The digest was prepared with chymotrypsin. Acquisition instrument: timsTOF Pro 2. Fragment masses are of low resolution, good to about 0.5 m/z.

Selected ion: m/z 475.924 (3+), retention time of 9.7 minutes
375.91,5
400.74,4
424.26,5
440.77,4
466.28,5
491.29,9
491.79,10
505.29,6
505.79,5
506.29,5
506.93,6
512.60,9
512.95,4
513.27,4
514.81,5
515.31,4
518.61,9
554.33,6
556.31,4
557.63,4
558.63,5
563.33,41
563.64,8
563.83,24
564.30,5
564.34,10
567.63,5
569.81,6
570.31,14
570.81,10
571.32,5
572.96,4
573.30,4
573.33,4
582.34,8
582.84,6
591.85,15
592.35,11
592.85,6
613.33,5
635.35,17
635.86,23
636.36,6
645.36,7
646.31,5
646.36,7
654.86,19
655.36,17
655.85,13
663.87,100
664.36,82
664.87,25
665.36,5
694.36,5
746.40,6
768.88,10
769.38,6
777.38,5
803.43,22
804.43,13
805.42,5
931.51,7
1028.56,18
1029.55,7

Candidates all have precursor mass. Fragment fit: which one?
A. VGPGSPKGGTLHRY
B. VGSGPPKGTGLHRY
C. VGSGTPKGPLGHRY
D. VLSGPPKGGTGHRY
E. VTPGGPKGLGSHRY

Answer: B
The counts of b and y ions that match are 9 for A, 11 for B, 6 for C, 2 for D and 4 for E.

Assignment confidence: firm
Fragment annotation: 645.36 [y5+] | 746.40 [y6+] | 803.43 [y7+] | 931.51 [y8+] | 466.28 [y8++] | 1028.56 [y9+] | 514.81 [y9++] | 563.33 [y10++] | 591.85 [y11++] | 635.35 [y12++] | 663.87 [y13++] | 570.31 [y4-H2O+] | 654.86 [y13-H2O++] | 804.43 [y7+ iso1] | 1029.55 [y9+ iso1]